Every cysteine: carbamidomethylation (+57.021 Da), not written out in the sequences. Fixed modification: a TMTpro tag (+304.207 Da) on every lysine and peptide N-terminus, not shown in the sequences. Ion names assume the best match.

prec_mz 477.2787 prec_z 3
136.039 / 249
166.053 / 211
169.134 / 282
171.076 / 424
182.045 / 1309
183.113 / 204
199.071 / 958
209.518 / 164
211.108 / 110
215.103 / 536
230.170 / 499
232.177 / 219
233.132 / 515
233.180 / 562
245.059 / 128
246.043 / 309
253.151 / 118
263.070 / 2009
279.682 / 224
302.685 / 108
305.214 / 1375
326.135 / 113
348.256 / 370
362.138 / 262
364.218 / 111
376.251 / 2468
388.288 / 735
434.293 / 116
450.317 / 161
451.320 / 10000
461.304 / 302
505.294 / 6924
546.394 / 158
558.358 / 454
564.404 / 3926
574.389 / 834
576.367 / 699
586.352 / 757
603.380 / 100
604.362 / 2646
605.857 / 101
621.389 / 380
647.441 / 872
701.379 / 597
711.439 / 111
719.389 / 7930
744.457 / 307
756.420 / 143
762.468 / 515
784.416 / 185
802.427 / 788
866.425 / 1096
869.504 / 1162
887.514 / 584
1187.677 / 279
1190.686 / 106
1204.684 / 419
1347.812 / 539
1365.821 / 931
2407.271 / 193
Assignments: 451.320: y1 | 719.389: b4 | 505.294: b2 | 564.404: y2 | 604.362: b3 | 376.251: b1 | 263.070: int. DM[+15.9949] | 305.214: cleaved tag | 866.425: b5 | 647.441: y3-CH4SO | 802.427: b5-CH4SO | 586.352: b3-H2O | 576.367: a3 | 701.379: b4-H2O | 215.103: int. VD | 762.468: y4-CH4SO | 348.256: a1 | 362.138: int. VDM[+15.9949] | 546.394: y2-H2O | 434.293: y1-NH3 | 711.439: y3
Matches:
* AEVDM[+15.9949]LK: near certain
Mods: oxidation on M5
Calculated monoisotopic mass: 1428.8143 Da
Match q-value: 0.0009
Taxon: Python bivittatus
Observed mass: 1428.814 Da

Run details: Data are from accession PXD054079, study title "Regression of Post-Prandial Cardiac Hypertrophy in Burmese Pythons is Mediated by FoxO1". Sample: Python bivittatus. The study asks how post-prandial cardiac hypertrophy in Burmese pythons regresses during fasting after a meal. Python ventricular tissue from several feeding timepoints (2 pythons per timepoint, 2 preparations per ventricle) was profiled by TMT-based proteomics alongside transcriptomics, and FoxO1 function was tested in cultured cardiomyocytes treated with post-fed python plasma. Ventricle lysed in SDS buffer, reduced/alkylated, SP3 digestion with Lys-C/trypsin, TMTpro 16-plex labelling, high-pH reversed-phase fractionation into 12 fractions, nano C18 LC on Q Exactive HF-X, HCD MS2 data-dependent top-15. Sample details: material: heart ventricle tissue; mixed: pooled feeding timepoints (TMT multiplex). Cleaved with trypsin. These spectra were measured on Q Exactive HF-X. These are deconvoluted peaks, so an ion of higher charge, the precursor included, can appear at its 1+ m/z.